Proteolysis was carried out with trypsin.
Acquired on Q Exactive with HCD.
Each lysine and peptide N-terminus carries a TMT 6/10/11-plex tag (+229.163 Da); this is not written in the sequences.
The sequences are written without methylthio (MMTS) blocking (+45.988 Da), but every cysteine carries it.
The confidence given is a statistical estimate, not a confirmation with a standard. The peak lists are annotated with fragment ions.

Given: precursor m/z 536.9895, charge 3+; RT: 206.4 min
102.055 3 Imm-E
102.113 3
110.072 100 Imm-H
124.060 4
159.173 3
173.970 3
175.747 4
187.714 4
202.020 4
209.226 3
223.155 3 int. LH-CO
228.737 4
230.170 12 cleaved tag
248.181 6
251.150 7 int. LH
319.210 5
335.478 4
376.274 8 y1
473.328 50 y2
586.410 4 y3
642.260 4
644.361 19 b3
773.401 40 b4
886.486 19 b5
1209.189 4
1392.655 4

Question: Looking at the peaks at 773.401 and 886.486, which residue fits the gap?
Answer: A gap of 113.085 fits leucine or isoleucine (L/I), residue mass 113.084.

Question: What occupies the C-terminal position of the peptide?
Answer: Lysine, K.

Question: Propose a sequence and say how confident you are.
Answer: WIDELHLPK 99%

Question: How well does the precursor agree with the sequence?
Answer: The m/z calculates to 536.9886, so the error is +1.6 ppm.

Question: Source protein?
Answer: Serpin family A member 3 (SERPINA3, G1TM88), residues 303 to 311.

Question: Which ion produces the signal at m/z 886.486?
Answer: m/z 886.486 is identified as b5, representing the first 5 residues (WIDEL), charge 1+.